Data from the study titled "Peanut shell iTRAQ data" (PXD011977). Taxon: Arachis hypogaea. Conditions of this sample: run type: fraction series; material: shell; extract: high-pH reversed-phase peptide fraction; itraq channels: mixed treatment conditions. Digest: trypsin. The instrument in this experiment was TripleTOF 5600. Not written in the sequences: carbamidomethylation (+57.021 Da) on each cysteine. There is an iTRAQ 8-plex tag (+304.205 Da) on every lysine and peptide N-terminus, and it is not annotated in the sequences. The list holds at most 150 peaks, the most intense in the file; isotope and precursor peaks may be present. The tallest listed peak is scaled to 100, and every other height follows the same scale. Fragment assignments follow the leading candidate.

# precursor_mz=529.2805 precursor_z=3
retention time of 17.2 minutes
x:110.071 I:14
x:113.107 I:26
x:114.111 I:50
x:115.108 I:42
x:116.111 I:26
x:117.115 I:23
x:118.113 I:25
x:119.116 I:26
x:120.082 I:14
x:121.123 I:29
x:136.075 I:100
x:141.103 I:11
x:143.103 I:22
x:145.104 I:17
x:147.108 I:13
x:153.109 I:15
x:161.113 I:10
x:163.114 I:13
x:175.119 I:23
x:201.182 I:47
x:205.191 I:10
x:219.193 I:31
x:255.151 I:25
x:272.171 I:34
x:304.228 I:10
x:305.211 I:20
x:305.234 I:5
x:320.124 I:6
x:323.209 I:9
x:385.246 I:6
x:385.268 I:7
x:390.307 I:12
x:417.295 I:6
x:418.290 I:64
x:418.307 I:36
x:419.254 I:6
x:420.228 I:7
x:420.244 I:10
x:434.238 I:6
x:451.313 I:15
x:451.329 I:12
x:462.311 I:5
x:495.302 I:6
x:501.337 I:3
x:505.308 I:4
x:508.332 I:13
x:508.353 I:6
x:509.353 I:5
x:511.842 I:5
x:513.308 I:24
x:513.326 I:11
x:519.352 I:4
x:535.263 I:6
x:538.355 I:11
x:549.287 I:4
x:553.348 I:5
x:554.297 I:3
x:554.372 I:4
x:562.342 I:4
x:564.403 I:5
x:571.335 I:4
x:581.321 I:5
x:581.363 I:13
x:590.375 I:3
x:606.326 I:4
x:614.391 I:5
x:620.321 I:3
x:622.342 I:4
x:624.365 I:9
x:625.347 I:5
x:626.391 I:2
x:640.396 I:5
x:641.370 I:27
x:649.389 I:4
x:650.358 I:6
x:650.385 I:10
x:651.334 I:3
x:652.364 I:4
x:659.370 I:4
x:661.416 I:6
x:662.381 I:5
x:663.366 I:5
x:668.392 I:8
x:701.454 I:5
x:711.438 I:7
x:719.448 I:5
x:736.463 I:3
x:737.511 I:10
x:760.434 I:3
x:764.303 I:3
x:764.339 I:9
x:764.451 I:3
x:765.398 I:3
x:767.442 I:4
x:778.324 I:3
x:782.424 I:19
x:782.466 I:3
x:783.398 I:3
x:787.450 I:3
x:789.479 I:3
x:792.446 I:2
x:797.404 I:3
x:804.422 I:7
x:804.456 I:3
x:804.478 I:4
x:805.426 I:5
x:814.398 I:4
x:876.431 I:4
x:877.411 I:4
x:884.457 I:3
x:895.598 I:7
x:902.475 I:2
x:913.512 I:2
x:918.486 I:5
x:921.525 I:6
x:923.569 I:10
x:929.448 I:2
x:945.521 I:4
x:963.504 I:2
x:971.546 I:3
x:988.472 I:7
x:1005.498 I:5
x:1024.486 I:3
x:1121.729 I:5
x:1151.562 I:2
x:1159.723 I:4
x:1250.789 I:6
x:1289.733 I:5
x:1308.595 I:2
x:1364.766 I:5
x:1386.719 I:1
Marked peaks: 175.12 y(1) +R, 272.17 y(2) +P, 385.25 y(3) +I, 513.31 y(4) +Q, 641.37 y(5) +Q, 804.42 y(6) +Y, 918.49 y(7) +N, 1005.50 y(8) +S, 418.29 b(1) +I, 581.36 b(2) +Y, 668.39 b(3) +S, 782.42 b(4) +N, 495.30 y(4)-H2O, 988.47 y(8)-NH3, 1151.56 y(9)-NH3, 650.39 b(3)-H2O, 765.40 b(4)-NH3, 390.31 a(1), 640.40 a(3), 136.08 immonium Y, 305.21 intact tag, 113.11 tag reporter, 114.11 tag reporter, 115.11 tag reporter, 116.11 tag reporter, 117.12 tag reporter, 118.11 tag reporter, 119.12 tag reporter, 121.12 tag reporter, 805.43 y(6) isotope
Possible sequences:
* IYSNYQQIPR (prob. 99%)
Matched intensity: 48%
Measured neutral mass: 1584.820 Da
Order not shown by the fragments: none